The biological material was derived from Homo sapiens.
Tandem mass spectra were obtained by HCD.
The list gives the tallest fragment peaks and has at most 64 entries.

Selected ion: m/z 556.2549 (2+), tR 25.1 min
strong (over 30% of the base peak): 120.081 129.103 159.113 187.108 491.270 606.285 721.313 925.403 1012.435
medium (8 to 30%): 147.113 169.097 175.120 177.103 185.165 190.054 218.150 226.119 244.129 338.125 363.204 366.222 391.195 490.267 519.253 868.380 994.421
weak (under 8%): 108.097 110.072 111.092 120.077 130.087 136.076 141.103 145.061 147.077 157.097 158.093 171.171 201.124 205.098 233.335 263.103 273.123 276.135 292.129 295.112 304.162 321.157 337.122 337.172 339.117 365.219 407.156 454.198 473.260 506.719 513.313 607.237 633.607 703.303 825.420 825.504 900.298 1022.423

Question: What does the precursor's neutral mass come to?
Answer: Result 1110.495 Da; calc: (m/z − 1.00728) × 2.

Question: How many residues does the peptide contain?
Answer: Residues: 10.

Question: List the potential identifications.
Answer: VSGFDSQSER - 99%

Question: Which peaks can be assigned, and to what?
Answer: imm(F) 120.081 | int(SG) 145.061 | y1-NH3 158.093 | a2 159.113 | b2-H2O 169.097 | y1 175.120 | int(GF-CO) 177.103 | b2 187.108 | int(GF) 205.098 | b3-H2O 226.119 | b3 244.129 | int(FD) 263.103 | int(SGF) 292.129 | y2 304.162 | a4 363.204 | b4 391.195 | int(SGFD) 407.156 | y8-H2O++ 454.198 | y9++ 506.719 | y4 519.253 | y5 606.285 | b7-H2O 703.303 | b7 721.313 | y7 868.380 | y8 925.403 | y9-H2O 994.421 | y9 1012.435

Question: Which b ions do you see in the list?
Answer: b2, b3, b4 and b7.